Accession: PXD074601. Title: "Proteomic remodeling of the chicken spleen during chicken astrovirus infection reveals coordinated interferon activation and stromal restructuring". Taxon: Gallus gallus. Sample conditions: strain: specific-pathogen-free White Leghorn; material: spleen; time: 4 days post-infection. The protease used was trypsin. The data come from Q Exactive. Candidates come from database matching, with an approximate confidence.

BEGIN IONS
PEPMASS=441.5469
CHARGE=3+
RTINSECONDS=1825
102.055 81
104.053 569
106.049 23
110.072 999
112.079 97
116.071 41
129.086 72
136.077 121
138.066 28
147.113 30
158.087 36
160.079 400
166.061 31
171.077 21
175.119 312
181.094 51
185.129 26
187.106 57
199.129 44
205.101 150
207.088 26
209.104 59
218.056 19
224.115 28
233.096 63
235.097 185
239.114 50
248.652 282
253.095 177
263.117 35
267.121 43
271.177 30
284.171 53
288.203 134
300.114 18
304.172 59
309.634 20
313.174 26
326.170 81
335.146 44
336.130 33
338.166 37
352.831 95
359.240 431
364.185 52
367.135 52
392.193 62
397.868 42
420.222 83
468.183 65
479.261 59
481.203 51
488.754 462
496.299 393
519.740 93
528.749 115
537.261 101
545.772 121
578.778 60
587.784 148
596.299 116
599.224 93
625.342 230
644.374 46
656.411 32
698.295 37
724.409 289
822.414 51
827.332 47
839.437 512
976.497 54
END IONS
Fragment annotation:
y1 +R: 175.119
y2 +I: 288.203
y3 +A: 359.240
y4 +H: 496.299
y4++: 248.652
y5 +E: 625.342
y5++: 313.174
y6 +V: 724.409
y7 +D: 839.437
y7++: 420.222
y8 +H: 976.497
y8++: 488.754
y8+++: 326.170
y9++ +N: 545.772
y9+++: 364.185
y10++ +T: 596.299
y10+++: 397.868
b2 +MT: 233.096
b5 +NHD: 599.224
b5++: 300.114
b6 +V: 698.295
b7 +E: 827.332
y2-NH3: 271.177
y5-H2O++: 304.172
y7-NH3: 822.414
y9-NH3++: 537.261
y10-NH3++: 587.784
a2: 205.101
internal-AI: 185.129
internal-HA: 209.104
internal-HD: 253.095
internal-NHD: 367.135
internal-TNHD: 468.183
internal-HDVE: 481.203
immonium E: 102.055
immonium M: 104.053
immonium H: 110.072
Candidate: MTNHDVEHAIR
Confidence in the match: 0.99
Chemical formula: C54H87N19O18S; Calculated monoisotopic mass: 1321.6197 Da; Error: -0.6 ppm; Share of listed intensity explained: 75%; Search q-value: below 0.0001; Observed mass: 1321.619 Da; Order not shown by the fragments: none